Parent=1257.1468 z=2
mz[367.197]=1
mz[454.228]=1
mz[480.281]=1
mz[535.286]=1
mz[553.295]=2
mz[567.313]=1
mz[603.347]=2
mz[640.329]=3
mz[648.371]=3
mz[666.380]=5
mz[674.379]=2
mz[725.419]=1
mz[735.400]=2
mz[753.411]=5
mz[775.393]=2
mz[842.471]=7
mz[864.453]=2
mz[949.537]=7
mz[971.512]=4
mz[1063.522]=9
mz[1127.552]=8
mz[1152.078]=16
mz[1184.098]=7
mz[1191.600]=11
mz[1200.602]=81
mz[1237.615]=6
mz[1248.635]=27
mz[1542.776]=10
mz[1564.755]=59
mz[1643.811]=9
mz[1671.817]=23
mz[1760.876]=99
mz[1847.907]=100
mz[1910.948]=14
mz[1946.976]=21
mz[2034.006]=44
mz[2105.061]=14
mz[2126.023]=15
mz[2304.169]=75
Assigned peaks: y19 = 1847.907; y18 = 1760.876; y25²⁺ = 1200.602; y16 = 1564.755; y21 = 2034.006; precursor-NH3²⁺ = 1248.635; b17 = 1671.817; y20 = 1946.976; y24²⁺ = 1152.078; b23 = 2126.023; b20 = 1910.948; y22 = 2105.061; y25-H2O²⁺ = 1191.600; y9 = 842.471; b10 = 949.537; b7 = 666.380; b8 = 753.411; b7-H2O = 648.371; b8-H2O = 735.400; y6 = 603.347; y7 = 674.379; int PPTASV = 553.295; b6 = 567.313; a8 = 725.419; b5 = 480.281; int PPTA = 367.197; int PPTAS = 454.228
Peptide: LPPTASVSPVPTESTNAPAAGSAIQK, carrying a sodium ion in place of a proton (+21.982 Da) at an undetermined site (uncertain)
Precursor neutral mass: 2512.279 Da

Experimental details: Species: Solanum tuberosum. The study examines how the potato immune regulator StBPA1 controls pattern-recognition receptor signalling and resistance to bacterial wilt and late blight. This run is an in vitro kinase assay in which recombinant GST-StBPA was incubated with the MBP-StBAK1 kinase domain, and phosphorylation sites on StBPA were mapped by LC-MS/MS. Protease: trypsin. The experiment used Q Exactive as its mass spectrometer.